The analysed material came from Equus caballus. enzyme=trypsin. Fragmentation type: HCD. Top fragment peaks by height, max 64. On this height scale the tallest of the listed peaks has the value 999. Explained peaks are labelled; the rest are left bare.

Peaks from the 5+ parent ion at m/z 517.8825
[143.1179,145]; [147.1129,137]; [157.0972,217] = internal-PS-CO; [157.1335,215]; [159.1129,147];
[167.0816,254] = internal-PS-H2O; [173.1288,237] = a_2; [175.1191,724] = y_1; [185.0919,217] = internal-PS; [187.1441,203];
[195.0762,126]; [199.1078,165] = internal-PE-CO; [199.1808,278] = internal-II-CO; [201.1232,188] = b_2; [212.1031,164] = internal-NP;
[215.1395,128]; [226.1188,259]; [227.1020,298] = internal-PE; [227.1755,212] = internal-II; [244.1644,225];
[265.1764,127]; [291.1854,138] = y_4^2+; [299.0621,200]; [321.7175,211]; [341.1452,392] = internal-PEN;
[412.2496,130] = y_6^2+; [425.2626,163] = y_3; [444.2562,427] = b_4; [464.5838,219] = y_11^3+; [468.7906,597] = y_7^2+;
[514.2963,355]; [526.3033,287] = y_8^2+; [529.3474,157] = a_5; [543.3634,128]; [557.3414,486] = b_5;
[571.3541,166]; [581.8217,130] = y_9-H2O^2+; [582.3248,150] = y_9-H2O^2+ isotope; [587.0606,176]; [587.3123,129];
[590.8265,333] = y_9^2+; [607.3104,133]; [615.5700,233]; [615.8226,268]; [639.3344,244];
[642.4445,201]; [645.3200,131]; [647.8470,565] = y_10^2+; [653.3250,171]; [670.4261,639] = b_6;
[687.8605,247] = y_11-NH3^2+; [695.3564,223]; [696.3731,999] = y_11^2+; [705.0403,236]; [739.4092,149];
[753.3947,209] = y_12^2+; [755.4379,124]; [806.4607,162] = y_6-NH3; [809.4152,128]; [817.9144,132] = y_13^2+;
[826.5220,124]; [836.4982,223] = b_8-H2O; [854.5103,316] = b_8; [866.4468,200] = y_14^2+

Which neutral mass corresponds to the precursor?
Evaluating 5 × (m/z − 1.00728) gives 2584.376 Da.

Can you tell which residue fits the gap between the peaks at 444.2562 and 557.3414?
The spacing of 113.0852 matches leucine or isoleucine (L/I), whose residue mass is 113.0841.

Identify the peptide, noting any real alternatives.
VTSRIIPSPENPNEDILERHIR
ID confidence: 0.99